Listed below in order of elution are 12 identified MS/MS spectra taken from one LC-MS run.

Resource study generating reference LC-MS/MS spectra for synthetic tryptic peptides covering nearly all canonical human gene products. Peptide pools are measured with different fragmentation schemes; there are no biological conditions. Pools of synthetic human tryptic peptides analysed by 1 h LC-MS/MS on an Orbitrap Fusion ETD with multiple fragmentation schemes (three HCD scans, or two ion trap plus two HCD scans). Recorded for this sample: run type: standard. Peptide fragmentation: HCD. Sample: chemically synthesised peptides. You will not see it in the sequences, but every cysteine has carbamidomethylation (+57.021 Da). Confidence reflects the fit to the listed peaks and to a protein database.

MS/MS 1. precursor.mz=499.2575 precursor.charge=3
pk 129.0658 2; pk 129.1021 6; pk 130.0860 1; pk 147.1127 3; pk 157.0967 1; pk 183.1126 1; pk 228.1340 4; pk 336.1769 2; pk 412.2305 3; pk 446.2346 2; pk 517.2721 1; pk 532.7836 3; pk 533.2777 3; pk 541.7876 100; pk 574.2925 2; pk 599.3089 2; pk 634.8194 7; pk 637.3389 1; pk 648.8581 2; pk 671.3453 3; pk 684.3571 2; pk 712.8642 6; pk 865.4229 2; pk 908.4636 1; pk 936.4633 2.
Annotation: y1+ = 147.1127; y6+ = 446.2346; y7+ = 517.2721; y8+ = 574.2925; y9+ = 671.3453; y9++ = 336.1769; y13++ = 541.7876; y15++ = 634.8194; y16++ = 684.3571; y17++ = 712.8642; b2+ = 129.0658; b3+ = 228.1340; y1-H2O+ = 129.1021; y1-NH3+ = 130.0860; y13-H2O++ = 532.7836; y13-NH3++ = 533.2777; int(GV) = 157.0967; int(PRAS) = 412.2305
Peptide: AGVADPRASPGAGGGGAK - 0.99
PTMs: none | Explained intensity: 93% | Neutral mass: 1494.751 Da

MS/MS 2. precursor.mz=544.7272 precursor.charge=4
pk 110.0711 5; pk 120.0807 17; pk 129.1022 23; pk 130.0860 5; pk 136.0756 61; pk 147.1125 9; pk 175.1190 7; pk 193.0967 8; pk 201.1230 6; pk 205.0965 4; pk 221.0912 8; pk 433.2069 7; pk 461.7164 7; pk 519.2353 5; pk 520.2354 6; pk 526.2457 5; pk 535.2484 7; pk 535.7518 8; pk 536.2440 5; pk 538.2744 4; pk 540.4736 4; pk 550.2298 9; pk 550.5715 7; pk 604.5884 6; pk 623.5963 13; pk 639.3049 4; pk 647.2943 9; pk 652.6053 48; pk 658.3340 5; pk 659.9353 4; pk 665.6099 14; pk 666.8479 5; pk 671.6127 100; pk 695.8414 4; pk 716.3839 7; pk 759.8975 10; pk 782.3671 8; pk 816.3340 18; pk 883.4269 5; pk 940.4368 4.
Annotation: y1+ = 175.1190; y4+ = 519.2353; y13+++ = 550.2298; y14+++ = 604.5884; y15+++ = 623.5963; y16+++ = 652.6053; y17+++ = 671.6127; b2+ = 221.0912; y13-NH3++ = 816.3340; a2+ = 193.0967; precursor-NH3++++ = 540.4736; imm Y = 136.0756
Peptide: YGSGYGGYRYGCCRPSCR - 0.90
PTMs: only the fixed ones | Explained intensity: 58% | Neutral mass: 2174.880 Da

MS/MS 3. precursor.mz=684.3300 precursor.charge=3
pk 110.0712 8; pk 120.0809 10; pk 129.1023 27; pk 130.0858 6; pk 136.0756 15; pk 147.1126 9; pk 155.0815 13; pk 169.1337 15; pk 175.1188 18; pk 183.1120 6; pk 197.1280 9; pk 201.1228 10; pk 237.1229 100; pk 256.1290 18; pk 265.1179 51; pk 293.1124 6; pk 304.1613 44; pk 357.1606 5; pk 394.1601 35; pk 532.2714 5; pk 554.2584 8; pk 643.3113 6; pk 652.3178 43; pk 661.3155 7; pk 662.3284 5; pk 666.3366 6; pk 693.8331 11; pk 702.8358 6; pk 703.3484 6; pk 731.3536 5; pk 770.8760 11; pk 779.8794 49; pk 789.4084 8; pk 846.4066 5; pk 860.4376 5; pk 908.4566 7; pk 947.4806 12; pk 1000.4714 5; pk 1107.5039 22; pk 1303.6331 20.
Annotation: y1+ = 175.1188; y2+ = 304.1613; y4+ = 532.2714; y5+ = 661.3155; y6+ = 789.4084; y8+ = 947.4806; y9+ = 1107.5039; y9++ = 554.2584; y11+ = 1303.6331; y11++ = 652.3178; y12++ = 702.8358; y13++ = 731.3536; y14++ = 779.8794; b2+ = 265.1179; b3+ = 394.1601; y12-H2O++ = 693.8331; y14-H2O++ = 770.8760; a2+ = 237.1229; int(PG) = 155.0815; int(VP-CO) = 169.1337; int(VP) = 197.1280; int(PGT) = 256.1290; int(YE) = 293.1124; int(PVC) = 357.1606; imm Y = 136.0756
Peptide: TYEVPGTPVCSAKELDER - 0.99
PTMs: only the fixed ones | Explained intensity: 82% | Neutral mass: 2049.968 Da

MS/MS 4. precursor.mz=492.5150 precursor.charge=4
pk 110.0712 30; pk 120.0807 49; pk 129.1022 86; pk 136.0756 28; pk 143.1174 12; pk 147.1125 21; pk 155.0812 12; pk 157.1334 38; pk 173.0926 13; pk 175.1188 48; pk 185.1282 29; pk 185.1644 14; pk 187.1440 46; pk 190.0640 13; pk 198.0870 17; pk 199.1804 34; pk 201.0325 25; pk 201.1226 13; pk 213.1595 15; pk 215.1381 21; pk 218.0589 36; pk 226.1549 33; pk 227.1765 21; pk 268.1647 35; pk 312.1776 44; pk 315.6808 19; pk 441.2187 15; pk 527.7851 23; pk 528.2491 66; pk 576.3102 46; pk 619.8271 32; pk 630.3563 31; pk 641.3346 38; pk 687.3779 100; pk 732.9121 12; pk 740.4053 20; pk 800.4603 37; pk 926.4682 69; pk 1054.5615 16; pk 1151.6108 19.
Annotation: y1+ = 175.1188; y2+ = 312.1776; y3+ = 441.2187; y4+ = 528.2491; y5+ = 641.3346; y6+ = 740.4053; y8+ = 926.4682; y9+ = 1054.5615; y9++ = 527.7851; y10+ = 1151.6108; y10++ = 576.3102; y11++ = 619.8271; y13++ = 732.9121; b2+ = 218.0589; a2+ = 190.0640; int(AT-H2O) = 155.0812; int(AT) = 173.0926; int(VL-CO) = 185.1644; int(TL-CO) = 187.1440; int(LL-CO) = 199.1804; int(LS) = 201.1226; int(VL) = 213.1595; int(TL) = 215.1381; int(PK) = 226.1549; int(LL) = 227.1765; imm H = 110.0712
Peptide: GCATLLLSPKGEVLSEHR - 0.99
PTMs: only the fixed ones | Explained intensity: 59% | Neutral mass: 1966.031 Da

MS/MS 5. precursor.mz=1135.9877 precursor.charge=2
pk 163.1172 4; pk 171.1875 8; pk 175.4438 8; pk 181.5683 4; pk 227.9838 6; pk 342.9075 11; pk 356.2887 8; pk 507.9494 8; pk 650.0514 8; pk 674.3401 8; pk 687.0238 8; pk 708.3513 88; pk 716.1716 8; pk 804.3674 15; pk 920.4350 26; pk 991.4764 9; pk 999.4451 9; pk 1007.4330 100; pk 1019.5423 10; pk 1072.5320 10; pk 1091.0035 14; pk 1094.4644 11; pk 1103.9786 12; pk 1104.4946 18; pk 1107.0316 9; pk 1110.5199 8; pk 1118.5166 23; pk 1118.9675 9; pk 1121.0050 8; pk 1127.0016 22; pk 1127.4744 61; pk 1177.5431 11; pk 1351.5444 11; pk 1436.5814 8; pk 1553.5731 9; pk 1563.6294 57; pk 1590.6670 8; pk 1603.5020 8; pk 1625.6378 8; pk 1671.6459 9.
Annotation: y5+ = 708.3513; y7+ = 920.4350; y8+ = 991.4764; y9+ = 1177.5431; y12++ = 804.3674; y15++ = 1007.4330; b11+ = 1351.5444; b13+ = 1563.6294; y12-NH3+ = 1590.6670; precursor-H2O++ = 1127.0016; precursor-NH3++ = 1127.4744
Peptide: AADNYECNRWAPDIYCPR - 0.90
PTMs: only the fixed ones | Explained intensity: 60% | Neutral mass: 2269.961 Da

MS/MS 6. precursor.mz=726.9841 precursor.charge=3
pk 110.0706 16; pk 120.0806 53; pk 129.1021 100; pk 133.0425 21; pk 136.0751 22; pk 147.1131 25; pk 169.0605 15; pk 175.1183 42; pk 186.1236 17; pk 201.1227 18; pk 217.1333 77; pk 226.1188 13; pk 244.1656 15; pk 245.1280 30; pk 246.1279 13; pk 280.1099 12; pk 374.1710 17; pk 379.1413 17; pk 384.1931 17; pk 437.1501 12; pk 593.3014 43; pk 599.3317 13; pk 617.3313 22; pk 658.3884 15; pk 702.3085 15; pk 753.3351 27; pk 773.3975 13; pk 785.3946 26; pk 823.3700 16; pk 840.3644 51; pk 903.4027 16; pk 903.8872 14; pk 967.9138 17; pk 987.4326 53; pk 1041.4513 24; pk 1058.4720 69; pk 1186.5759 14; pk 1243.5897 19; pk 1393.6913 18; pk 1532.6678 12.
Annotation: y1+ = 175.1183; y5+ = 593.3014; y6+ = 753.3351; y7+ = 840.3644; y8+ = 987.4326; y9+ = 1058.4720; y10+ = 1186.5759; y11+ = 1243.5897; y12++ = 702.3085; y13+ = 1532.6678; y14++ = 823.3700; y15++ = 903.4027; y16++ = 967.9138; y17++ = 1041.4513; b2+ = 245.1280; b3+ = 374.1710; a2+ = 217.1333; int(GK) = 186.1236; int(FEC) = 437.1501; imm F = 120.0806; imm C(cam) = 133.0425
Peptide: PFECLECGKAFSCPSSFR - 0.99
PTMs: only the fixed ones | Explained intensity: 61% | Neutral mass: 2177.930 Da

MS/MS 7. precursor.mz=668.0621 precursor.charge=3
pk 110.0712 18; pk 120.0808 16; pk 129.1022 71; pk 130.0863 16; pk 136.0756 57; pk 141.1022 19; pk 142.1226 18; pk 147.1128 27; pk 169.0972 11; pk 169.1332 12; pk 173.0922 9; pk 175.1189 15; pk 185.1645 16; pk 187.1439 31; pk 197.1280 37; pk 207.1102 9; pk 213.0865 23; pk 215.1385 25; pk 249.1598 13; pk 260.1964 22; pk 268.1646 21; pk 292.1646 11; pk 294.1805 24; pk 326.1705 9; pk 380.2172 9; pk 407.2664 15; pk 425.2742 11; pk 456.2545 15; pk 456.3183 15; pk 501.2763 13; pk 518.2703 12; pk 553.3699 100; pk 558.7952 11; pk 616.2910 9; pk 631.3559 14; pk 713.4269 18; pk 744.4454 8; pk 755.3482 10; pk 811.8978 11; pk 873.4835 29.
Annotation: y1+ = 147.1128; y2+ = 260.1964; y4+ = 456.3183; y5+ = 553.3699; y13++ = 713.4269; b2+ = 215.1385; y1-H2O+ = 129.1022; y1-NH3+ = 130.0863; b2-H2O+ = 197.1280; b3-H2O+ = 268.1646; a2+ = 187.1439; int(TA) = 173.0922; int(YK) = 292.1646; int(PPV) = 294.1805; int(PPVL) = 407.2664; int(PPHSV) = 518.2703; int(PPHSVI) = 631.3559; imm H = 110.0712; imm Y = 136.0756
Peptide: ITAYKPPHSVILEPPVLK - 0.90
PTMs: none | Explained intensity: 65% | Neutral mass: 2001.164 Da

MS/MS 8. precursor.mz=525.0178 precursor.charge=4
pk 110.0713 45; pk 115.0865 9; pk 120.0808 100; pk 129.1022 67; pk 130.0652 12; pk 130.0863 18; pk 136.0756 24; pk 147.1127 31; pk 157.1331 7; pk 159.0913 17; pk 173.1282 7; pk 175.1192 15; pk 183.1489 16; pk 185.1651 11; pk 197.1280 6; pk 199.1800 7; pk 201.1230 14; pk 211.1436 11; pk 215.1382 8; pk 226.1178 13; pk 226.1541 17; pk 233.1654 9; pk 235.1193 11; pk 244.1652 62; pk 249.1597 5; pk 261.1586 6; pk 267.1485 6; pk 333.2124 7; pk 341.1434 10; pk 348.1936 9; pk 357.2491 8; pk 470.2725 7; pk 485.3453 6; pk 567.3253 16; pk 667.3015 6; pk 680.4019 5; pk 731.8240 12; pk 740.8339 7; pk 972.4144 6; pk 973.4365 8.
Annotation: y1+ = 147.1127; y2+ = 244.1652; y3+ = 357.2491; b2+ = 226.1178; b3+ = 341.1434; b4++ = 235.1193; b13++ = 740.8339; y1-H2O+ = 129.1022; y1-NH3+ = 130.0863; y2-H2O+ = 226.1541; b13-H2O++ = 731.8240; int(SL-CO) = 173.1282; int(LP-CO) = 183.1489; int(SL) = 201.1230; int(LP) = 211.1436; int(LF-CO) = 233.1654; int(LF) = 261.1586; int(SLF) = 348.1936; imm H = 110.0713; imm F = 120.0808; imm W = 159.0913
Peptide: PQDKNNASQHSWSLFLPK - 0.90
PTMs: none | Explained intensity: 74% | Neutral mass: 2096.042 Da

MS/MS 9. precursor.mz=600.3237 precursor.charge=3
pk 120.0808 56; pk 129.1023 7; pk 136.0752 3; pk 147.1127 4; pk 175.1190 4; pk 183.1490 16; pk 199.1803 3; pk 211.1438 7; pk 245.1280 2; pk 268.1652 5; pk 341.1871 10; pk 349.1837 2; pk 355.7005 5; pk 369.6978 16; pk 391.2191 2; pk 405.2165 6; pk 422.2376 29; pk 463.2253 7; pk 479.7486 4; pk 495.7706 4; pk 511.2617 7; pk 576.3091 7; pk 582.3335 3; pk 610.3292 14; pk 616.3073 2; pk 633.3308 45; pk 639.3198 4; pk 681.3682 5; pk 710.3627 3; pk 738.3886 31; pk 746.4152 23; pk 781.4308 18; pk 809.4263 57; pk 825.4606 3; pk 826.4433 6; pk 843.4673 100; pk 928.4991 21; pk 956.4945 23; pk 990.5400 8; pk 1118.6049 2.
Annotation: y1+ = 175.1190; y3+ = 349.1837; y4+ = 463.2253; y5+ = 576.3091; y6+ = 633.3308; y7+ = 746.4152; y8+ = 843.4673; y8++ = 422.2376; y9+ = 990.5400; y9++ = 495.7706; b5+ = 511.2617; b6+ = 610.3292; b7+ = 681.3682; b7++ = 341.1871; b8+ = 738.3886; b8++ = 369.6978; b9+ = 809.4263; b9++ = 405.2165; b10+ = 956.4945; y6-NH3+ = 616.3073; y8-H2O+ = 825.4606; y8-NH3+ = 826.4433; a6+ = 582.3335; a9+ = 781.4308; a10+ = 928.4991; int(PL-CO) = 183.1490; int(PL) = 211.1438; int(FP) = 245.1280; int(PAV) = 268.1652; imm F = 120.0808
Peptide: DRAPAVAGAFPLGLNSSR - 0.99
PTMs: none | Explained intensity: 94% | Neutral mass: 1797.949 Da

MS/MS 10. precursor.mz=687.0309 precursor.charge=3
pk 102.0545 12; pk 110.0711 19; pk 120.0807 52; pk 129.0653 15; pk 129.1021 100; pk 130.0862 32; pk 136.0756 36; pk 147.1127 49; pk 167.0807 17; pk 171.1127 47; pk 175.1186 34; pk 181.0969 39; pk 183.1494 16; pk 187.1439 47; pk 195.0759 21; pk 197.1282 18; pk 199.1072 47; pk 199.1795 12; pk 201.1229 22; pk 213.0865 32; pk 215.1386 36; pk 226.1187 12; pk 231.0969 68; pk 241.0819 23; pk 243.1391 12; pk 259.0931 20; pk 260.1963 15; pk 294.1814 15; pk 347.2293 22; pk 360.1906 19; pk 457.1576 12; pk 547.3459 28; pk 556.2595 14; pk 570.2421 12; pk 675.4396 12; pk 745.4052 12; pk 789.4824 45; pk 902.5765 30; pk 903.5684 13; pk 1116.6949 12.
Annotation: y1+ = 147.1127; y2+ = 260.1963; y3+ = 347.2293; y5+ = 547.3459; y6+ = 675.4396; y7+ = 789.4824; y8+ = 902.5765; y10+ = 1116.6949; y13++ = 745.4052; b2+ = 259.0931; y1-H2O+ = 129.1021; y1-NH3+ = 130.0862; b2-H2O+ = 241.0819; a1+ = 102.0545; a2+ = 231.0969; int(PTIED) = 556.2595
Peptide: EEPTIEDETLINKSLSLK - 0.99
PTMs: none | Explained intensity: 45% | Neutral mass: 2058.071 Da

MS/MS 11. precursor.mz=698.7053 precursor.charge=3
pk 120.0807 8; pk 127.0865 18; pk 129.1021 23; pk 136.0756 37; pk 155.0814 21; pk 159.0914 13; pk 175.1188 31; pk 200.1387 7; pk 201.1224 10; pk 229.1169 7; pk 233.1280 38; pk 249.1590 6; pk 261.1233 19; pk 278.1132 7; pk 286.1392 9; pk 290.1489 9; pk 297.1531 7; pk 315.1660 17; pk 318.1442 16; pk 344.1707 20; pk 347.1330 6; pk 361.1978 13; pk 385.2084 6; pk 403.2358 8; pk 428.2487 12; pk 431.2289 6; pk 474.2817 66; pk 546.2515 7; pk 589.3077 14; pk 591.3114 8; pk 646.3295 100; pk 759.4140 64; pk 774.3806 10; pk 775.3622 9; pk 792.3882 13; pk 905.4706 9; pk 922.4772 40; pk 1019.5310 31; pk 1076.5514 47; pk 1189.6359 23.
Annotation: y1+ = 175.1188; y2+ = 361.1978; y3+ = 474.2817; y4+ = 589.3077; y5+ = 646.3295; y6+ = 759.4140; y7+ = 922.4772; y8+ = 1019.5310; y9+ = 1076.5514; y10+ = 1189.6359; b2+ = 200.1387; b3+ = 315.1660; b4+ = 428.2487; b5+ = 591.3114; b7+ = 792.3882; b8+ = 905.4706; y2-NH3+ = 344.1707; b3-H2O+ = 297.1531; b7-H2O+ = 774.3806; b7-NH3+ = 775.3622; int(GP-CO) = 127.0865; int(GP) = 155.0814; int(SI) = 201.1224; int(DI) = 229.1169; int(PY-CO) = 233.1280; int(PY) = 261.1233; int(YN) = 278.1132; int(LGD) = 286.1392; int(GPY) = 318.1442; int(LGPY) = 431.2289; int(PYLGD) = 546.2515; imm Y = 136.0756; imm W = 159.0914
Peptide: AKDIYNSILGPYLGDIWR - 0.99
PTMs: none | Explained intensity: 92% | Neutral mass: 2093.094 Da

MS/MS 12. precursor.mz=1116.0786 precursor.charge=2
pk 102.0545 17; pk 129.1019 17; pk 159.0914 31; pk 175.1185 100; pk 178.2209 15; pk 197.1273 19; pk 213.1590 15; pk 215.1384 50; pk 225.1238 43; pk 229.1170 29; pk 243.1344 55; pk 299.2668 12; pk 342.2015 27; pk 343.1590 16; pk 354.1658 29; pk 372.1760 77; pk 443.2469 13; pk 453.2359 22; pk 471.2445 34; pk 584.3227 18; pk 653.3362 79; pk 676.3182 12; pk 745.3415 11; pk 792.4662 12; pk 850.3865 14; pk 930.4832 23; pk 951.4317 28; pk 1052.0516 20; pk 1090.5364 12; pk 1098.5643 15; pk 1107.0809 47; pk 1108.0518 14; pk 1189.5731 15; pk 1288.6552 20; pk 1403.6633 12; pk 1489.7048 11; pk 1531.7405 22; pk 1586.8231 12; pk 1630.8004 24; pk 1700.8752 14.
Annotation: y1+ = 175.1185; y4+ = 676.3182; y6+ = 850.3865; y7+ = 951.4317; y10++ = 653.3362; y15++ = 930.4832; b2+ = 243.1344; b3+ = 372.1760; b4+ = 471.2445; b5+ = 584.3227; y5-H2O+ = 745.3415; y9-NH3+ = 1189.5731; y10-NH3+ = 1288.6552; y11-NH3+ = 1403.6633; y12-NH3+ = 1531.7405; y13-NH3+ = 1630.8004; b2-H2O+ = 225.1238; b3-H2O+ = 354.1658; b4-H2O+ = 453.2359; a1+ = 102.0545; a2+ = 215.1384; a4+ = 443.2469; precursor-H2O++ = 1107.0809; int(VL) = 213.1590; int(EV) = 229.1170; int(LEV) = 342.2015; int(VQD) = 343.1590; imm W = 159.0914
Peptide: ELEVLVQDVVRTSSWWER - 0.99
PTMs: none | Explained intensity: 83% | Neutral mass: 2230.143 Da